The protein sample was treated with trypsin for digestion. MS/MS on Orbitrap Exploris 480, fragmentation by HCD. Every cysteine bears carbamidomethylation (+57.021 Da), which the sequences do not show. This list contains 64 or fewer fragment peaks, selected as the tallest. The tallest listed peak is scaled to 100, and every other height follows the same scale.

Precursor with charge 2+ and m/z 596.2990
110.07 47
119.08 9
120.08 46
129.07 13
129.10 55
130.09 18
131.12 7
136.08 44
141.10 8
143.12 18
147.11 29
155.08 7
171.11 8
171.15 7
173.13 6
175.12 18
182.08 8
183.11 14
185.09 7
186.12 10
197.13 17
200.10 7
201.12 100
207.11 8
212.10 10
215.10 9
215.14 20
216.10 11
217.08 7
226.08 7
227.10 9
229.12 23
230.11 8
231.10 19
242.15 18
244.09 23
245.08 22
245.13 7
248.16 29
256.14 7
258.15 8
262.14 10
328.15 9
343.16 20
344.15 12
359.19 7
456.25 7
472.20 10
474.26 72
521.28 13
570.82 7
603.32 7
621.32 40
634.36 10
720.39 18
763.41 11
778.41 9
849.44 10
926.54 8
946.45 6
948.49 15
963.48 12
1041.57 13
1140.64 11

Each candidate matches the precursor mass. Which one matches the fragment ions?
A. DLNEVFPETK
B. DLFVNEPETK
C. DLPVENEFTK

Answer: A

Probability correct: 0.99
Labelled peaks: 120.08 (Imm-F); 129.10 (y_1-H2O); 130.09 (y_1-NH3); 147.11 (y_1); 201.12 (a_2); 216.10 (internal NE-CO); 226.08 (internal NE-H2O); 227.10 (internal PE); 229.12 (b_2); 231.10 (internal ET); 244.09 (internal NE); 245.13 (internal FP); 248.16 (y_2); 328.15 (internal PET); 343.16 (b_3); 359.19 (y_3-H2O); 456.25 (y_4-H2O); 472.20 (b_4); 474.26 (y_4); 603.32 (y_5-H2O); 621.32 (y_5); 720.39 (y_6); 849.44 (y_7); 946.45 (y_8-NH3); 963.48 (y_8)